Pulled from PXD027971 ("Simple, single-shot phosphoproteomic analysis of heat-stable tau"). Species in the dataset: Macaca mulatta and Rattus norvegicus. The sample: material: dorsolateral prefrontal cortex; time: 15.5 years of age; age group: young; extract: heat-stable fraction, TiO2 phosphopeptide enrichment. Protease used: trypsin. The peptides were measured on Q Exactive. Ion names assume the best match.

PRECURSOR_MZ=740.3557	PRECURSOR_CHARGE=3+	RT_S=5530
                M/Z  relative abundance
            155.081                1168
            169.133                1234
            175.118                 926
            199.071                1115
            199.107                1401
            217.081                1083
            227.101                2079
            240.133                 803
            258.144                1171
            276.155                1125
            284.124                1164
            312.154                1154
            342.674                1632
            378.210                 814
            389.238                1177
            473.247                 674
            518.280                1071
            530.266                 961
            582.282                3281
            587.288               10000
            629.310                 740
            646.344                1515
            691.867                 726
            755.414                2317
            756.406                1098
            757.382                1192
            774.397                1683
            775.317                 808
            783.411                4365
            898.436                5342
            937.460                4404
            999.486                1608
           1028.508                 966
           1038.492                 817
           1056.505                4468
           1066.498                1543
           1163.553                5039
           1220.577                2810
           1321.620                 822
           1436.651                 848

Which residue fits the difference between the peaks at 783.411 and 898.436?
The peaks are 115.025 apart, matching aspartate (D) with residue mass 115.027.

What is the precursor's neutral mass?
Result 2218.045 Da; calc: (m/z − 1.00728) × 3.

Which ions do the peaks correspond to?
276.155: y2 +EK | 389.238: y3 +L | 518.280: y4 +E | 646.344: y5 +Q | 774.397: y6 +Q | 937.460: y7 +Y | 1066.498: y8 +E | 1163.553: y9 +P | 582.282: y9++ | 1220.577: y10 +G | 1321.620: y11 +T | 1436.651: y12 +D | 473.247: b4 | 530.266: b5 +G | 587.288: b6 +G | 342.674: b7++ +P | 783.411: b8 +V | 898.436: b9 +D | 999.486: b10 +T | 1056.505: b11 +G | 258.144: y2-H2O | 629.310: y5-NH3 | 1038.492: b11-H2O | 755.414: a8 | 1028.508: a11 | 155.081: int(GP) | 199.071: int(DT-H2O) | 199.107: int(PE-CO) | 217.081: int(DT) | 227.101: int(PE) | 284.124: int(GPE) | 312.154: int(PVD)

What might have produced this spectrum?
RQTSGGPVDTGPEYQQELEK (99%)

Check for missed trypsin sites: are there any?
1 found, after R1.

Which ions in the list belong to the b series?
b4, b5, b6, b7, b8, b9, b10 and b11.

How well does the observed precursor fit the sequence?
Referenced to the computed m/z of 740.3573, the error is -2.2 ppm.